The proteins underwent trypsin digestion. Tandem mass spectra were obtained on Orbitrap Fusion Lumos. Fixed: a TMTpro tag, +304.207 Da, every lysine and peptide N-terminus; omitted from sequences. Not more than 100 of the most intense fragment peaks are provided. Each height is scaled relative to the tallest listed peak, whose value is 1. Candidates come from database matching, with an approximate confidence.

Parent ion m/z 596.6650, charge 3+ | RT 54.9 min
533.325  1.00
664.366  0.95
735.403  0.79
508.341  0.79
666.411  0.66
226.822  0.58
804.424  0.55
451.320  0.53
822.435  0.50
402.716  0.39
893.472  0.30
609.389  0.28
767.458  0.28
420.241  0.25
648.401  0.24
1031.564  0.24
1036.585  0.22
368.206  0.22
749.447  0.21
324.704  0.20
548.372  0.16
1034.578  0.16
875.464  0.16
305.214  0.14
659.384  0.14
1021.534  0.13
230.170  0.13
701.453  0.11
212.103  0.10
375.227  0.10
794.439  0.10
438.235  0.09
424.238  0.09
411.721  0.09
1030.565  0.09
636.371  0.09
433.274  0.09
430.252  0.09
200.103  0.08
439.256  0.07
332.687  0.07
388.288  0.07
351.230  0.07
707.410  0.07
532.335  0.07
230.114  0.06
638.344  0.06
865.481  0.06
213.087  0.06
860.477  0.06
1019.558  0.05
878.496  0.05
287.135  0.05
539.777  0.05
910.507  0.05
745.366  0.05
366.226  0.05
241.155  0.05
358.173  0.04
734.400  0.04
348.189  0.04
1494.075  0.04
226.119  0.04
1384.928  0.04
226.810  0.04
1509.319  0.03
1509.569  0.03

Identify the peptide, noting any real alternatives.
DLMASAQTGTGK, confident

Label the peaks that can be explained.
int. AQ (200.103); int. QT-H2O (212.103); int. QT (230.114); int. SAQ (287.135); intact tag (305.214); y4-H2O^2+ (324.704); int. ASAQ (358.173); y5-H2O^2+ (375.227); b1 (420.241); y6-H2O^2+ (439.256); y1 (451.320); y2 (508.341); b2 (533.325); y3 (609.389); a3 (636.371); y4-H2O (648.401); b3 (664.366); y4 (666.411); a4 (707.410); b4 (735.403); y5-H2O (749.447); y5 (767.458); a5 (794.439); b5-H2O (804.424); b5 (822.435); a6 (865.481); b6-H2O (875.464); y6-NH3 (878.496); b6 (893.472); b7 (1021.534)

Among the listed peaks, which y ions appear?
y1, y2, y3, y4 and y5.

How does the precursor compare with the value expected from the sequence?
Calculation gives m/z 596.6654, hence an error of -0.7 ppm.